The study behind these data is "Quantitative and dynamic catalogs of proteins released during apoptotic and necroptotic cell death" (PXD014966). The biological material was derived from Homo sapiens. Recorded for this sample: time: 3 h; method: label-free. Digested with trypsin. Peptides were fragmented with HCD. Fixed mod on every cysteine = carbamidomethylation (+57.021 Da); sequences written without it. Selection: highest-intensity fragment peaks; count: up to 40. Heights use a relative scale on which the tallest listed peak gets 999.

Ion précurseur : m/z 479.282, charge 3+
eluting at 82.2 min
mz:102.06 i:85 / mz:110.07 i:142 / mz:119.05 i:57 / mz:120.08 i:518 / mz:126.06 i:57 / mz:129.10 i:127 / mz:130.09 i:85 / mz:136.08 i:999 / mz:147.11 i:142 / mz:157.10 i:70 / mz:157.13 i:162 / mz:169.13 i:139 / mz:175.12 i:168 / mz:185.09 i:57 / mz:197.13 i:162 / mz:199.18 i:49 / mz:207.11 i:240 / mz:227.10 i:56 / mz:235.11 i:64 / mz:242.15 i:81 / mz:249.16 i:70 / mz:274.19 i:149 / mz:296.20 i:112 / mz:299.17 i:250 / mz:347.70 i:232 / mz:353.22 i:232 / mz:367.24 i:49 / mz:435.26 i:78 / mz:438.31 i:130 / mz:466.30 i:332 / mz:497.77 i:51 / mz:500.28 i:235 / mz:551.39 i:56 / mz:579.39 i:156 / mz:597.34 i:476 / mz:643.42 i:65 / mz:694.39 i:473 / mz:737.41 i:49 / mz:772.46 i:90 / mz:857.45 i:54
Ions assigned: 175.12: y1 +R, 274.19: y2 +V, 500.28: y4 +PE, 597.34: y5 +P, 299.17: y5^2, 694.39: y6 +P, 347.70: y6^2, 857.45: y7 +Y, 197.13: b2 +PV, 296.20: b3 +V, 353.22: b4 +G, 466.30: b5 +I, 579.39: b6 +I, 169.13: a2, 438.31: a5, 551.39: a6, 129.10: internal VG-28, 157.10: internal VG, 227.10: internal PE, 102.06: Imm-E, 136.08: Imm-Y
Proposed sequence: PVVGIIYPPPEVR 0.99
Chemical formula: C69H110N16O17 | Explained intensity: 69% | Bonds covered: 10 of 12 | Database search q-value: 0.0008 | Protein: Splicing factor 3A subunit 1 (SF3A1, Q15459) | Location: 38-50 | Order not shown by the fragments: P1-V2, P10-E11